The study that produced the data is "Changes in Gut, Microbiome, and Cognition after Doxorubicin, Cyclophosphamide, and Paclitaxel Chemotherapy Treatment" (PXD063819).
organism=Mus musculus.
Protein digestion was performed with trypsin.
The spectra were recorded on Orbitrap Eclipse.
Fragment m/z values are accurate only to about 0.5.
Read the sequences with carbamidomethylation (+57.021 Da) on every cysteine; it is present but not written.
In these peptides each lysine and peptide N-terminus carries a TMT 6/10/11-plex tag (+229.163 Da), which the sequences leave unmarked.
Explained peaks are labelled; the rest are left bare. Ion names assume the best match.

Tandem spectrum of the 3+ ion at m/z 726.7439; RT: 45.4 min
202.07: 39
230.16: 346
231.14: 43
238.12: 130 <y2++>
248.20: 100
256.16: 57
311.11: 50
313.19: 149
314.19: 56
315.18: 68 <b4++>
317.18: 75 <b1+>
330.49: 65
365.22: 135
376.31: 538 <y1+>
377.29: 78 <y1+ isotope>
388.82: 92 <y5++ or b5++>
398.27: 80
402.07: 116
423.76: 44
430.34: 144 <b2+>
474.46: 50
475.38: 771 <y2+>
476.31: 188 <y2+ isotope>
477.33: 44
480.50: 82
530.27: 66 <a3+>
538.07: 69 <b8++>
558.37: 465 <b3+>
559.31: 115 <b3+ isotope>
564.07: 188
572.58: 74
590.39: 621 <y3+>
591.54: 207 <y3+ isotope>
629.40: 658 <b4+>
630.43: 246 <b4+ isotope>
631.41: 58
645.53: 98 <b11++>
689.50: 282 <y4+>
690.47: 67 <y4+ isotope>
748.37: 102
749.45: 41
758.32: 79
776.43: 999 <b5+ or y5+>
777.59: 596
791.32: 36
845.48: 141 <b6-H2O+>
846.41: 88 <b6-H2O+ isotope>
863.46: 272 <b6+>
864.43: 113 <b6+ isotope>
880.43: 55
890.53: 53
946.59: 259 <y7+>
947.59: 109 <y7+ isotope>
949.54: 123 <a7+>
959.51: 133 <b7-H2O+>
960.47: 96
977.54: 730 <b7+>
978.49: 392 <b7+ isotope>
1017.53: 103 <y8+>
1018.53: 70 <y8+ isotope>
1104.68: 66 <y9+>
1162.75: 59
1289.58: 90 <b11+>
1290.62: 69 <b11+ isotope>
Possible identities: {"SLQAFSNPSAGISVDVK": "confident"}
Chemical formula: C91[13C]8H162N22[15N]2O30
Calculated mass: 2177.2098 Da
Bond coverage: 14 of 16
Source protein: 5'-3' exonuclease PLD4 (Pld4, Q8BG07)
Neutral mass: 2177.210 Da
Order not shown by the fragments: F5-S6, I12-S13